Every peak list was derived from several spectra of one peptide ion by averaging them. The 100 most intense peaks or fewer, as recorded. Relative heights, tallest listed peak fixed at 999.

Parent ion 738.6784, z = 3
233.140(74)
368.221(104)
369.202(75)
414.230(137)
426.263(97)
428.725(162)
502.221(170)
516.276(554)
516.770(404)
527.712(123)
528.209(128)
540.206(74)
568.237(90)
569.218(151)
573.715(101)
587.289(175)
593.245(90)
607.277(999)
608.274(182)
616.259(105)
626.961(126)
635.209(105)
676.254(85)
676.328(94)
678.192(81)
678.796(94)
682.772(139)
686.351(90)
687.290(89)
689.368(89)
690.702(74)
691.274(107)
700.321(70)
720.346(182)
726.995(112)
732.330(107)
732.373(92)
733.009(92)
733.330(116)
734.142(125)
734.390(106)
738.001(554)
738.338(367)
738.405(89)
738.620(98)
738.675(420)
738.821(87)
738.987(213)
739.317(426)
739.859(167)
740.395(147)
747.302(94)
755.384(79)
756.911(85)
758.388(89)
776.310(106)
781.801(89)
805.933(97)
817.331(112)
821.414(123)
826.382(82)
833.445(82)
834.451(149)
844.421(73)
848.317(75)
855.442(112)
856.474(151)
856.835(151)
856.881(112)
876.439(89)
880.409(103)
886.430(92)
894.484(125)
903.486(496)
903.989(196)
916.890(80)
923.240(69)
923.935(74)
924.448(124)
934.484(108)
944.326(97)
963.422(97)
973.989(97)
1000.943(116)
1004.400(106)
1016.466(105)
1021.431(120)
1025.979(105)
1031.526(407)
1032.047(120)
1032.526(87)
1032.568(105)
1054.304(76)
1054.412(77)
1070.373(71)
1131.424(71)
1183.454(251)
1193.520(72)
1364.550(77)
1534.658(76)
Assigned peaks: {"607.28": "y5", "720.35": "y6 +L", "833.45": "y7 +L", "934.48": "y8 +T", "1031.53": "y9 +P", "516.28": "y9++", "856.88": "y15++", "502.22": "b4", "616.26": "b5 +N", "747.30": "b6 +M", "1054.41": "b9 +SYG", "1183.45": "b10 +E", "817.33": "b7-NH3", "1364.55": "b12-NH3", "733.01": "precursor-NH3+++", "738.68": "precursor+++", "516.77": "y9++ isotope", "608.27": "y5 isotope", "1032.53": "y9 isotope"}
Call: C[Carbamidomethyl]DLINMSYGEPTLLPDYGR
Confidence: 99%
Theoretical neutral mass: 2213.0133 Da; Backbone bonds with an ion: 9 of 18

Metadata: The sample comes from Zea mays. MS2 fragmentation method: CID.